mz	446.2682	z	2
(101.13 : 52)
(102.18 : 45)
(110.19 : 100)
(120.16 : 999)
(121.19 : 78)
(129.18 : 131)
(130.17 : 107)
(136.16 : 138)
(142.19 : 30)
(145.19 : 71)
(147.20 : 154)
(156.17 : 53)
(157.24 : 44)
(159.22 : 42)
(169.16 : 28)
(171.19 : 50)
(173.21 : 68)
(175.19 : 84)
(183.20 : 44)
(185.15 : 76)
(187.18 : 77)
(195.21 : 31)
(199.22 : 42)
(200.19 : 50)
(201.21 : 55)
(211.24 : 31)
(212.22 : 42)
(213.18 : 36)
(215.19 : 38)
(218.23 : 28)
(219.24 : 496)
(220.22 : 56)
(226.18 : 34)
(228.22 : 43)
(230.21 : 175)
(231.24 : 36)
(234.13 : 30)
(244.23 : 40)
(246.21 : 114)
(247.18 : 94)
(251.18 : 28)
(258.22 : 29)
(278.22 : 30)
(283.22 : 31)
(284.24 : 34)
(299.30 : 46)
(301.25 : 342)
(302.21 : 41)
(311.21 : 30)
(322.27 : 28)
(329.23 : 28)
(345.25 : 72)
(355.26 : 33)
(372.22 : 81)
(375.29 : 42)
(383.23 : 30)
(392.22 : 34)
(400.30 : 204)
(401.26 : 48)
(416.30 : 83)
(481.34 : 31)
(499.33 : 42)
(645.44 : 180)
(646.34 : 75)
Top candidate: FVTQAVVK
Match confidence: 98%
Elemental formula: C42H70N10O11; Calculated mass: 890.5226 Da; Precursor mass error: -0.8 ppm; Bonds covered: 5 of 7; Protein match: Very long-chain specific acyl-CoA dehydrogenase, mitochondrial (LOC412025, A0A7M7GP99); Protein positions: 28-35; Protein's organism: Apis mellifera; Termini: one end was not made by the enzyme
Fragment annotation:
  147.20 y1+
  246.21 y2+
  345.25 y3+
  416.30 y4+
  645.44 y6+
  247.18 b2+
  129.18 y1-H2O+
  228.22 y2-H2O+
  219.24 a2+

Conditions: The sample originates from Apis mellifera. Hemolymph hemocytes pelleted, washed with EDTA-DPBS or EDTA-ABC, cell-surface shaving with trypsin 1 h at 37°C, supernatant further digested 16 h, Omix tip cleanup; nano LC (uPAC column) on Orbitrap Exploris 240, 60 min DDA shotgun. Sample details: material: hemocytes; extract: cell-surface tryptic shaving peptides. Digestion enzyme: trypsin. For these measurements the instrument was Orbitrap Exploris 240 and fragmentation was done by HCD. The fragment scans are low resolution (about ±0.5 m/z).